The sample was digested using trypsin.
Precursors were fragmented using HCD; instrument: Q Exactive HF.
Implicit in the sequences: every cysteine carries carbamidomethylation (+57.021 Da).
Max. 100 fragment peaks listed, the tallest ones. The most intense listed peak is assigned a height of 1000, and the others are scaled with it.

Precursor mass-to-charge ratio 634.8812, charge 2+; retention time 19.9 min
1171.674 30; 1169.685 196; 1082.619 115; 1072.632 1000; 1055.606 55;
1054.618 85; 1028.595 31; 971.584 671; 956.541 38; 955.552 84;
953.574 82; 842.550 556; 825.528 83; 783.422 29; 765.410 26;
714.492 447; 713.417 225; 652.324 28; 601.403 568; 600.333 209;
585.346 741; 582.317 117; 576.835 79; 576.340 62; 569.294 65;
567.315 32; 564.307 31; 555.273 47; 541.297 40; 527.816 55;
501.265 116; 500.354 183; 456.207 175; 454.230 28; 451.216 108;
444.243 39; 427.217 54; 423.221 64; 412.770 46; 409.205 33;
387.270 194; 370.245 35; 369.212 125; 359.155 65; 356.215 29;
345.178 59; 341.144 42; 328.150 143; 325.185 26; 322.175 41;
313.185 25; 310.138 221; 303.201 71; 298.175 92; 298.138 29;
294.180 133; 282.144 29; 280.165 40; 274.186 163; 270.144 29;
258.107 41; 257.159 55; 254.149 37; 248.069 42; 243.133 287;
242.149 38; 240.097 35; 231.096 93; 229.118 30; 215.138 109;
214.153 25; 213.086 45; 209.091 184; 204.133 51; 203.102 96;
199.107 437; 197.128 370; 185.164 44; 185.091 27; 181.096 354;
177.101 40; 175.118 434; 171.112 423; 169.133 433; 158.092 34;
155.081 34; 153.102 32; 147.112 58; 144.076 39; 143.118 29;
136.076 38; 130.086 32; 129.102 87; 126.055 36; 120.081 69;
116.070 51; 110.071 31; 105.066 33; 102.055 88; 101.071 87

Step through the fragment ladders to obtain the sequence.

A neutral mass of 1267.748 Da follows from the precursor at m/z 634.8812 with charge 2+.

y-ion ladder, read starting at the C-terminus, from H2O plus a proton (19.018):
y1 175.118: +156.100 = R
y2 274.186: +99.068 = V
y3 387.270: +113.084 = L/I
y4 500.354: +113.084 = L/I
y5 601.403: +101.049 = T
y7 842.550: +241.147 = a mass that would fit L/I + Q
y8 971.584: +129.034 = E
y9 1072.632: +101.048 = T
y10 1169.685: +97.053 = P
Spacing between the final y ion and MH+: 99.07 = V

b series, read from the N-terminus, starting from a proton (1.007):
b2 197.128: +196.121 = a mass that would fit P + V
b3 298.175: +101.047 = T
b4 427.217: +129.042 = E
b5 555.273: +128.056 = Q

Between the cleavages of b 555.273 and y 601.403, by the precursor mass: 113.09 = L/I

Match: VPTEQLTLLVR, calculated mass 1267.750 Da. The masses do not tell L from I, so that choice is not read from the ladders.

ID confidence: 0.99
Explained peaks: 175.118: y1; 274.186: y2; 387.270: y3; 500.354: y4; 601.403: y5; 842.550: y7; 971.584: y8; 1072.632: y9; 1169.685: y10; 585.346: y10++; 197.128: b2; 298.175: b3; 427.217: b4; 555.273: b5; 158.092: y1-NH3; 257.159: y2-NH3; 370.245: y3-NH3; 412.770: y7-H2O++; 953.574: y8-H2O; 1054.618: y9-H2O; 1055.606: y9-NH3; 527.816: y9-H2O++; 576.340: y10-H2O++; 576.835: y10-NH3++; 280.165: b3-H2O; 409.205: b4-H2O; 169.133: a2; 171.112: int. PT-CO; 181.096: int. PT-H2O; 199.107: int. PT; 203.102: int. TE-CO; 213.086: int. TE-H2O; 214.153: int. QL-CO; 215.138: int. LT; 231.096: int. TE; 240.097: int. EQ-H2O; 242.149: int. QL; 258.107: int. EQ; 310.138: int. PTE-H2O; 328.150: int. PTE; 341.144: int. TEQ-H2O; 359.155: int. TEQ; 456.207: int. PTEQ; 569.294: int. PTEQL; 101.071: imm(Q); 102.055: imm(E)